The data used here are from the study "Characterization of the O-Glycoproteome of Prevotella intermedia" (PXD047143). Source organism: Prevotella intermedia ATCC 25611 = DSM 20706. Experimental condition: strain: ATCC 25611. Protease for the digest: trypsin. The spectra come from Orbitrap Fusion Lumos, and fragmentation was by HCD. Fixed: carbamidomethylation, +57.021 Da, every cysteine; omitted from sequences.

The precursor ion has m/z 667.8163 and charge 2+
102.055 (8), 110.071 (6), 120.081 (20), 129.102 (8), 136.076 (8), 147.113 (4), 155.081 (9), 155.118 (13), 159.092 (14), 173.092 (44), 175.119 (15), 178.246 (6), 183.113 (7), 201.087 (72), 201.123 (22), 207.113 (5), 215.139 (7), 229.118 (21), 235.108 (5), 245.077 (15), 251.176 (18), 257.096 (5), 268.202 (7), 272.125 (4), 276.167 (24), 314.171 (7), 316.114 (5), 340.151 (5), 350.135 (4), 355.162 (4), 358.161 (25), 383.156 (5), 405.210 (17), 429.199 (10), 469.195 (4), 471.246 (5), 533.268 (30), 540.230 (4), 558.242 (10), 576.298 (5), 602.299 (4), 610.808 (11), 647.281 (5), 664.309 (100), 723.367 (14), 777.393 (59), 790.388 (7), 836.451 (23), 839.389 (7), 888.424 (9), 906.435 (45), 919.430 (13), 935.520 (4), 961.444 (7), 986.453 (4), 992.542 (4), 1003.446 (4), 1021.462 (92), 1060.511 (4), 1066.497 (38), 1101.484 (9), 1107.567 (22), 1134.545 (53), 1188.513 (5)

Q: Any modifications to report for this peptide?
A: No.

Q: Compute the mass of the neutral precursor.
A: Applying (m/z − 1.00728) × 2 yields 1333.618 Da.

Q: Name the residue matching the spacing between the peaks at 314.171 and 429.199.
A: With a residue mass of 115.027, aspartate (D) matches the gap of 115.028.

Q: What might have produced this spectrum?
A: AELDEIMQETR (secure, 99%)

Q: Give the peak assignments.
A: y5+ (664.309); y8+ (1021.462); b2+ (201.087); y6+ (777.393); y9+ (1134.545); y7+ (906.435); a2+ (173.092); y4+ (533.268); int. ELD (358.161); y2+ (276.167); y3+ (405.210); int. DE (245.077); y1+ (175.119); b4+ (429.199); b5+ (558.242); y7-H2O+ (888.424); immonium E (102.055); b3+ (314.171); int. ELD-H2O (340.151); int. LDEI (471.246); y5-NH3+ (647.281); y8-H2O+ (1003.446); b5-H2O+ (540.230)
Probable co-eluting peptide: VEDGVLFNDVTK/2 at m/z 668.34, with y1+ (147.113); b2+ (229.118); y5+ (576.298); y6+ (723.367); y7+ (836.451); y8+ (935.520); y9+ (992.542); y10+ (1107.567)